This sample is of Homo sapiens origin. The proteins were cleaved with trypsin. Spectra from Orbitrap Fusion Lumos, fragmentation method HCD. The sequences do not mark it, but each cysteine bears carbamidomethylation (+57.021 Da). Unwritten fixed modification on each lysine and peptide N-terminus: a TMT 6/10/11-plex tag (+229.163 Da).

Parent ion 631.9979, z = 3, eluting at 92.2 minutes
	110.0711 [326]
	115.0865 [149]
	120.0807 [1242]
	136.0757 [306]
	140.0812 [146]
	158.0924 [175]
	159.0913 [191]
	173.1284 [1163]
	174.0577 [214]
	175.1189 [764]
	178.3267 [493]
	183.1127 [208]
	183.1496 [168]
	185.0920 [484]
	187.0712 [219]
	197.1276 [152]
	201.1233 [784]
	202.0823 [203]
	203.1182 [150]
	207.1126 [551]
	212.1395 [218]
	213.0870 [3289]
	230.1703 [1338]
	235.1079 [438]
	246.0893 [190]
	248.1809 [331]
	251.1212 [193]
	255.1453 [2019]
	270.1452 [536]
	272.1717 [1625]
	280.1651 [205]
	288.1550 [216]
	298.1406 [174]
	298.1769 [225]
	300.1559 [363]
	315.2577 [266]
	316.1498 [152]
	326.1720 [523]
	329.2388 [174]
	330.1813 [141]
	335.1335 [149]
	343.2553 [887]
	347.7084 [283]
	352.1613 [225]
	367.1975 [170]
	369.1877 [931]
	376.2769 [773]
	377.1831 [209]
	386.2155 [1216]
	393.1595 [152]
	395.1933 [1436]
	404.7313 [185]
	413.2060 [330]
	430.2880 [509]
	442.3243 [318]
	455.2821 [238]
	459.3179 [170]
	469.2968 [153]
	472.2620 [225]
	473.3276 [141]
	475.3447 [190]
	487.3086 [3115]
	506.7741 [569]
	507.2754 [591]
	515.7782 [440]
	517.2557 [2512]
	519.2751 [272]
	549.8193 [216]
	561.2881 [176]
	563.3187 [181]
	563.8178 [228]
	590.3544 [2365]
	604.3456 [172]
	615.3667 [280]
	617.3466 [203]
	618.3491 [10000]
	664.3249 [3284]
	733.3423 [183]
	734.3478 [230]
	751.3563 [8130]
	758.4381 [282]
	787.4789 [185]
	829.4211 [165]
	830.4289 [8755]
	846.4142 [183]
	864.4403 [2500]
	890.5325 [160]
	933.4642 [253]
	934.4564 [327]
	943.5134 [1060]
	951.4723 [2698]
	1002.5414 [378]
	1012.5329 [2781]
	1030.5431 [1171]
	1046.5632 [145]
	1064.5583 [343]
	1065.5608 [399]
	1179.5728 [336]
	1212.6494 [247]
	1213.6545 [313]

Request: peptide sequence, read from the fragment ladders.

Charge 3+ and m/z 631.9979 put the neutral mass of the precursor at 1892.972 Da.

y ladder from the C-terminus, baseline water + proton = 19.018:
y1 175.1189: +156.1011 = R
y2 272.1717: +97.0528 = P
y3 386.2155: +114.0438 = N
y4 517.2557: +131.0402 = M
y5 664.3249: +147.0692 = F
y6 751.3563: +87.0314 = S
y7 864.4403: +113.0840 = L/I
y8 951.4723: +87.0320 = S
y9 1064.5583: +113.0860 = L/I
From the last y ion to the whole peptide (MH+): 829.42 = residues left unassigned

Series: b; read from: N-terminus; start: a proton (1.007):
b1 343.2553: +342.2480 = L/I with the terminal +229.16
b2 430.2880: +87.0327 = S
b3 487.3086: +57.0206 = G
b4 618.3491: +131.0405 = M
b6 830.4289: +212.0798 = tentatively D + P, order unknown
b7 943.5134: +113.0845 = L/I
b8 1030.5431: +87.0297 = S

These singly charged ions give only part of the sequence: LSGM<212.0798>LSLSFMNPR. Mass does not tell L from I, so L stands for either.

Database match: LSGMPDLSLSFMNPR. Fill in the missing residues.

Gap 212.0798 -> PD (212.080)
Peptide mass: 1892.969 Da (calculated).

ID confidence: secure, 99%
Labelled peaks: 120.0807 is Imm-F; 158.0924 is y1-NH3; 173.1284 is int LS-CO; 175.1189 is y1; 183.1127 is int LS-H2O; 185.0920 is int PD-CO; 201.1233 is int LS; 207.1126 is int SF-CO; 213.0870 is int PD; 230.1703 is intact tag; 235.1079 is int SF; 246.0893 is int MN; 255.1453 is y2-NH3; 270.1452 is int SLS-H2O; 272.1717 is y2; 288.1550 is int SLS; 298.1406 is int DLS-H2O; 315.2577 is a1; 316.1498 is int DLS; 326.1720 is int PDL; 343.2553 is b1; 369.1877 is y3-NH3; 386.2155 is y3; 393.1595 is int FMN; 413.2060 is int PDLS; 430.2880 is b2; 459.3179 is a3; 469.2968 is b3-H2O; 487.3086 is b3; 517.2557 is y4; 590.3544 is a4; 618.3491 is b4; 664.3249 is y5; 733.3423 is y6-H2O; 751.3563 is y6; 830.4289 is b6; 864.4403 is y7; 933.4642 is y8-H2O; 943.5134 is b7; 951.4723 is y8; 1012.5329 is b8-H2O; 1030.5431 is b8; 1064.5583 is y9; 1065.5608 is y9+i; 1212.6494 is b10-H2O; 1213.6545 is b10-H2O+i